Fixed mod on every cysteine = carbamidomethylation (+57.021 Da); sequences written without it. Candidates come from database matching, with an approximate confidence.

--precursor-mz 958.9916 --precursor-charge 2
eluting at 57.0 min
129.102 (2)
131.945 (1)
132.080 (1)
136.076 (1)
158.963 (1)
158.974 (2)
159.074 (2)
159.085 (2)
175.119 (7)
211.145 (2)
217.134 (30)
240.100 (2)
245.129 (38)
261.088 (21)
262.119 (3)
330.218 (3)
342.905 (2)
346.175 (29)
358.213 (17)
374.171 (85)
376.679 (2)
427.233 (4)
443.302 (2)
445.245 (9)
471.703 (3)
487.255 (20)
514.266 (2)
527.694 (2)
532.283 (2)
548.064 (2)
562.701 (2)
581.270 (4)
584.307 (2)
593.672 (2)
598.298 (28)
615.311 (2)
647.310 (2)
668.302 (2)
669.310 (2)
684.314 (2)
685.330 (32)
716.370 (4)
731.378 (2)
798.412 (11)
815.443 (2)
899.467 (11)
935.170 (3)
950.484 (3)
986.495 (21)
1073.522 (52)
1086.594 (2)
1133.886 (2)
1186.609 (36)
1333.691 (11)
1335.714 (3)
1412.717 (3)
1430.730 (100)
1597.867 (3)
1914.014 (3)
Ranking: none found
Observed mass: 1915.969 Da

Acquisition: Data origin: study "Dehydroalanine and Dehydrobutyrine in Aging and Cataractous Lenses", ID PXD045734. Sample origin: Homo sapiens. Digestion enzyme: trypsin. Fragment spectra were generated by HCD and measured on Q Exactive.